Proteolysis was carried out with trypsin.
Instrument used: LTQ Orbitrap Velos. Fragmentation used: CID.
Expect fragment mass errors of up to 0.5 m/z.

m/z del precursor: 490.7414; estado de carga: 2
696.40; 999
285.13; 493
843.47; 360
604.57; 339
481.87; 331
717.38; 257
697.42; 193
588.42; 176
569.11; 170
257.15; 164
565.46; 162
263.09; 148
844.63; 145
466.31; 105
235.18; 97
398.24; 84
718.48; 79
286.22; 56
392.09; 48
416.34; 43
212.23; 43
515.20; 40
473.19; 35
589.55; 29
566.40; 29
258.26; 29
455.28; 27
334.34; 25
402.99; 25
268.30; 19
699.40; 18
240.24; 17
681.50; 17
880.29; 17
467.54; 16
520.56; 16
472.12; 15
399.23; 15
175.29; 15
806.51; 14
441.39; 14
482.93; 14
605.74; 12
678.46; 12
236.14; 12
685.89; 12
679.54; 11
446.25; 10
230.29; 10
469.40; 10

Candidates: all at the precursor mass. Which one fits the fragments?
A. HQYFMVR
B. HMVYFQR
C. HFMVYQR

Option C. For the b and y ions, the match counts are 3 for A, 4 for B and 11 for C.

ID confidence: 99%
Matched peaks: 257.15 a2; 285.13 b2; 398.24 b3-H2O; 399.23 b3-H2O 13C; 416.34 b3; 466.31 y3; 481.87 precursor-H2O++; 515.20 b4; 565.46 y4; 566.40 y4 13C; 696.40 y5; 697.42 y5 13C; 843.47 y6; 844.63 y6 13C